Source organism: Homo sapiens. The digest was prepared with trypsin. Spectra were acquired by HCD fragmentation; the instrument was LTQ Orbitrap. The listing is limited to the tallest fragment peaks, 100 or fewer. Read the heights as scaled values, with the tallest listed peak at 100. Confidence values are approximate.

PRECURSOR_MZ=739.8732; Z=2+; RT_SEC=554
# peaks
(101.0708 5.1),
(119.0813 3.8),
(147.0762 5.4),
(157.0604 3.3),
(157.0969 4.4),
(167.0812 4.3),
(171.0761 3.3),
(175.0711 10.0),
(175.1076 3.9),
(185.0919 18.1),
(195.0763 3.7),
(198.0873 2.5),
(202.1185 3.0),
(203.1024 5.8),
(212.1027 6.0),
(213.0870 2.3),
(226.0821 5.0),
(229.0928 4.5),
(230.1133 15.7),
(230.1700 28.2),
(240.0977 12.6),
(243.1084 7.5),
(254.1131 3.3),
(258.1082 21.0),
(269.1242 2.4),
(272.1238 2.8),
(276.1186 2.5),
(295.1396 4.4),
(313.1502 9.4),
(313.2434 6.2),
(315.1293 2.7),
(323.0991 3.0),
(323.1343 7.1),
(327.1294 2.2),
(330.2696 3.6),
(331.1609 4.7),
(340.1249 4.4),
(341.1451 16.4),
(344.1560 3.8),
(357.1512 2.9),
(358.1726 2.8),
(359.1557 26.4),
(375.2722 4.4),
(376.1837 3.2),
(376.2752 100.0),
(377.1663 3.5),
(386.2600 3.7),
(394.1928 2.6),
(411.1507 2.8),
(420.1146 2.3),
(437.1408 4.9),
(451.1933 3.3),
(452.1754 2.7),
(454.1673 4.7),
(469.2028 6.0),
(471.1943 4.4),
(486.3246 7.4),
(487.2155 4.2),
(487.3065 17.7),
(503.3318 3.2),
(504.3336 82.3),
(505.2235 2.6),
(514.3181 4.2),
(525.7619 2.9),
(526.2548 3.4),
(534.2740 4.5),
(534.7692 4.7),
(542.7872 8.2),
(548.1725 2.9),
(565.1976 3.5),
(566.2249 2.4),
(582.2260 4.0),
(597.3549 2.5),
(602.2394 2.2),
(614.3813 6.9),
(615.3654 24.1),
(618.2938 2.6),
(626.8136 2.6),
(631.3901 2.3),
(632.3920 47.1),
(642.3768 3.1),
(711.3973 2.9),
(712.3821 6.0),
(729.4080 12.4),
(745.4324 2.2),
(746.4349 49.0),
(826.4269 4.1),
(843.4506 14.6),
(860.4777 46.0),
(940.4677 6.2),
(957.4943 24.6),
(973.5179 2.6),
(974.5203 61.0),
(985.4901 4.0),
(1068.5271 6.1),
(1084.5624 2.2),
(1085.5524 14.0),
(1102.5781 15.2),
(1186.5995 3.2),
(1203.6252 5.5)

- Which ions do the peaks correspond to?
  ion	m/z
y1	376.28
y2	504.33
y6	974.52
y4	746.43
y3	632.39
y5	860.48
whole tag	230.17
b4-H2O	359.16
y6-NH3	957.49
y3-NH3	615.37
b3-H2O	258.11
internal-TT-H2O	185.09
y2-NH3	487.31
internal-TQ	230.11
y7	1102.58
y5-NH3	843.45
y7-NH3	1085.55
y4-NH3	729.41
b2	175.07
internal-TTQ-H2O	313.15
internal-QN	243.11
y2-H2O	486.32
y3-H2O	614.38
internal-TQ-H2O	212.10
internal-TT	203.10
y8	1203.63
a2	147.08
immonium Q	101.07
internal-TTQ	331.16
internal-NN	229.09
internal-QNNN	471.19
b5-H2O	487.22
internal-TT-CO	175.11
internal-TQN	344.16
b4	377.17
b2-H2O	157.06
y8-NH3	1186.60
internal-TQ-CO	202.12
internal-QNN	357.15
b5	505.22
b3	276.12
b6-NH3	602.24

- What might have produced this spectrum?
  SSTTQNNNQQK[TMT6plex] 99%

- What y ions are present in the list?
  y1, y2, y3, y4, y5, y6, y7 and y8.

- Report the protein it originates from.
  CCR4-NOT transcription complex subunit 2 (CNOT2, Q9NZN8), residues 322 to 332.

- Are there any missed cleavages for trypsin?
  Count: 0.